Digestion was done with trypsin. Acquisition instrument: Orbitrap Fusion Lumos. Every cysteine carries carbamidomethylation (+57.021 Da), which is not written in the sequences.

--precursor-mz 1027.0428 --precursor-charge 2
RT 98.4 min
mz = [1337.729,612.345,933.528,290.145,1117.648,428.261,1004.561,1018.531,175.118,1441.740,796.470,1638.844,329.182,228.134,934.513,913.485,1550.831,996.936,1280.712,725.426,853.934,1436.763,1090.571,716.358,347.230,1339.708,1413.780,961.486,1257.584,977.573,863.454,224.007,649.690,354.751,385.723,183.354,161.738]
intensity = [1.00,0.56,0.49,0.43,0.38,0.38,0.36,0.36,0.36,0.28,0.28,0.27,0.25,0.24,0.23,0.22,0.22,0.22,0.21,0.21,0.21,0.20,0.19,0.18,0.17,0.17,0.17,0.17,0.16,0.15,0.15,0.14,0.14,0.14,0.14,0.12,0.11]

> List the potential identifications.
AGVTSSNVGYLAHAIHQVTK
Reliability: very strong

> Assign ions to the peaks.
228.134 b3+
329.182 b4+
347.230 y3+
612.345 y5+
716.358 b8+
725.426 y6+
796.470 y7+
853.934 b17++
913.485 y17++
933.528 y8+
1004.561 y9+
1018.531 prec-NH3++
1117.648 y10+
1280.712 y11+
1337.729 y12+
1441.740 b15+
1550.831 y14+

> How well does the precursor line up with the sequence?
We calculate m/z 1027.0449, so the error is -2.0 ppm.

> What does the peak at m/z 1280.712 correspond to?
Ion y11+ is the peak at m/z 1280.712: the last 11 residues (YLAHAIHQVTK), charge 1+.